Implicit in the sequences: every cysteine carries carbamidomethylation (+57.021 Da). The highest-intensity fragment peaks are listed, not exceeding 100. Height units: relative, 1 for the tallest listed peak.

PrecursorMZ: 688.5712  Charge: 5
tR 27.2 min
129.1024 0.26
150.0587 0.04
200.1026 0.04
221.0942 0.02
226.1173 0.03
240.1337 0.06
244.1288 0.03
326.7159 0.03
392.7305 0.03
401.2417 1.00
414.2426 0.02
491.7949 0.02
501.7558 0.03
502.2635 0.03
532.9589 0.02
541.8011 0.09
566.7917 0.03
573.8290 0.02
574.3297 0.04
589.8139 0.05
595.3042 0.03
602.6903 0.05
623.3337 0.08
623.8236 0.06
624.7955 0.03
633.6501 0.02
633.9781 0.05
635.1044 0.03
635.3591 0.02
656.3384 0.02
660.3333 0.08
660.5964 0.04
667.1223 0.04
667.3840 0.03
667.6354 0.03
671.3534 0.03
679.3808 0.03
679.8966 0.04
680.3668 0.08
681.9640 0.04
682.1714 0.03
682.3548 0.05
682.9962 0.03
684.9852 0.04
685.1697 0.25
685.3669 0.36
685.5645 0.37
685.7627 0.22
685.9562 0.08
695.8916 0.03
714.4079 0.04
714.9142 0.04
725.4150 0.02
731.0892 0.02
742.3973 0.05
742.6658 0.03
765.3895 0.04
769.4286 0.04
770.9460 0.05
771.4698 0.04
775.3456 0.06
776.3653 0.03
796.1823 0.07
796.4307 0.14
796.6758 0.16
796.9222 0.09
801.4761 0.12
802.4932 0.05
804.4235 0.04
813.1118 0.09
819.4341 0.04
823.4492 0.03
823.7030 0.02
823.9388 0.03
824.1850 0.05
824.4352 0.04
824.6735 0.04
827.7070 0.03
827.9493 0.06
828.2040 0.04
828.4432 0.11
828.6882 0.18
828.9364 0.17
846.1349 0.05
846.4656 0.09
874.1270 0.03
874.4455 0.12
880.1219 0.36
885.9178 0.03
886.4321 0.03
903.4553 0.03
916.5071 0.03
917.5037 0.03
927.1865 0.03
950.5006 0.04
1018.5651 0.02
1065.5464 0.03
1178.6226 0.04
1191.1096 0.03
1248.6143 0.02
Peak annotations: 401.2417 -> y_7^2 | 685.5645 -> precursor-NH3^5 2nd isotope | 685.3669 -> precursor-NH3^5 isotope | 880.1219 -> b_23^3 | 685.1697 -> precursor-NH3^5 | 685.7627 -> precursor-NH3^5 3rd isotope | 801.4761 -> y_7 | 813.1118 -> y_21^3 | 846.4656 -> y_22^3 isotope | 240.1337 -> b_2-H2O | 775.3456 -> b_7 | 602.6903 -> y_16^3 | 770.9460 -> y_14^2 | 846.1349 -> y_22^3 | 150.0587 -> y_1 | 769.4286 -> y_20^3 | 714.9142 -> y_13^2 isotope | 714.4079 -> y_13^2 | 885.9178 -> b_15^2 | 501.7558 -> b_9^2 | 903.4553 -> b_8 | 624.7955 -> b_11^2 | 886.4321 -> b_8-NH3 | 916.5071 -> y_8 | 392.7305 -> y_7-NH3^2 | 671.3534 -> b_17^3 | 927.1865 -> y_24^3 | 221.0942 -> y_2 | 731.0892 -> y_19^3 | 633.6501 -> b_16^3
Leading candidate: KESESVDKVMDQKEHKLNGKVIDPKRAKAM
Assignment confidence: good
Next best: nothing close
Modified residues: none
Precursor error: +2.1 ppm
Explained intensity: 50%
Protein match: Heterogeneous nuclear ribonucleoprotein D0 (HNRNPD, Q14103)
Residues: 146-175
Organism: Homo sapiens
Neutral mass: 3437.820 Da
Stretches of unproven order: K1-V6, Q12-E14, N18-I22, P24-K28

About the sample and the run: The sample was taken from Homo sapiens. Recorded for this sample: strain: HEK 293T; extract: chymotrypsin digest. The proteins were cleaved with chymotrypsin. Spectra were acquired by HCD fragmentation; the instrument was Q Exactive.